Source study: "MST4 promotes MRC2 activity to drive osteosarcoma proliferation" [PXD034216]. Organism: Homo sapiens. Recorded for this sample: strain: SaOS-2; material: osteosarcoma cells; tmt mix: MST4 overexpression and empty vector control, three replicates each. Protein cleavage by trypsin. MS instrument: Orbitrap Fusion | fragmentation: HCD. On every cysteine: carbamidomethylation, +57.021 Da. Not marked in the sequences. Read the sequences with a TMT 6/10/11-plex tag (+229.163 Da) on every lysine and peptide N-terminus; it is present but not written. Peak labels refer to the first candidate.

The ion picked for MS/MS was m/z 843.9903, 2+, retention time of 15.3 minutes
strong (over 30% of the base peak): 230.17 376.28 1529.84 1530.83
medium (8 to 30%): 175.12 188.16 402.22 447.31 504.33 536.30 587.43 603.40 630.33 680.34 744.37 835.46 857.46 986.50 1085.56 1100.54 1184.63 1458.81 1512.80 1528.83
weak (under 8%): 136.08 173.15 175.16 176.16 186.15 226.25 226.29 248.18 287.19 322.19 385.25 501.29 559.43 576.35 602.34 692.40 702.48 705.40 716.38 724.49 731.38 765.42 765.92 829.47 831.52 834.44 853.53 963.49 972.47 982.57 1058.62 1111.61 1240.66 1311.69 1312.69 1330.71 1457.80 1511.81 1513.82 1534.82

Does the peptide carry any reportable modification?
No, none to report.

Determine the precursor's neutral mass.
The neutral mass is 1685.966 Da, from (m/z − 1.00728) × 2.

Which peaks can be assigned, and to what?
y1 376.28 | y2 447.31 | y3 576.35 | y4 705.40 | y5 834.44 | y6 963.49 | y7 1100.54 | b1 587.43 | b2 724.49 | b3 853.53 | b4 982.57 | b5 1111.61 | b6 1240.66 | b7 1311.69 | a1 559.43 | whole tag 230.17 | b7 isotope 1312.69

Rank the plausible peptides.
KHEEEEAK, 0.90

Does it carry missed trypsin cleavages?
1; cleavage was missed after K1.

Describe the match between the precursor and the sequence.
The calculated m/z comes out at 843.9851, for an error of +6.1 ppm.